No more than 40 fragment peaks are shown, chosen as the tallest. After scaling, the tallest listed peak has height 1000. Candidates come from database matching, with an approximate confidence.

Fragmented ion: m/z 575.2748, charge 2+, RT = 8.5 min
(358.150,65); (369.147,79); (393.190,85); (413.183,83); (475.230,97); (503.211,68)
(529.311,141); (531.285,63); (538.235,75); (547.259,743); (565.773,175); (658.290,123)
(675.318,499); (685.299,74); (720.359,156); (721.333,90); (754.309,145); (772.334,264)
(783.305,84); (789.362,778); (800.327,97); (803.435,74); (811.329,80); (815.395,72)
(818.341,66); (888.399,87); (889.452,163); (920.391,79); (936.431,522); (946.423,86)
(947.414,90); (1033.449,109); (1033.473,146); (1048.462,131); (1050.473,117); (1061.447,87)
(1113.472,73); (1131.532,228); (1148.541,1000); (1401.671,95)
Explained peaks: 475.230 -> b4 | 547.259 -> y5 | 658.290 -> y6-17 | 675.318 -> y6 | 772.334 -> y7-17 | 789.362 -> y7 | 888.399 -> b8 | 936.431 -> y8 | 1033.449 -> y9-17 | 1050.473 -> y9
Call: VNFNQGNNSR (confidence 0.99)
Modifications: none
Monoisotopic mass: 1148.5323 Da
Precursor error: +2.4 ppm
Share of listed intensity explained: 46%
Cleavages seen: 6 of 9
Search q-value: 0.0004
Precursor neutral mass: 1148.535 Da
Residues whose order the peaks leave open: G6-N8, S9-R10

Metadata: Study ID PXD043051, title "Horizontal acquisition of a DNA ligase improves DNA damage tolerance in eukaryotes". The specimen is from Adineta vaga. Sample conditions: material: whole animal soluble protein extract. The peptides result from digestion with trypsin. Acquisition instrument: timsTOF Pro.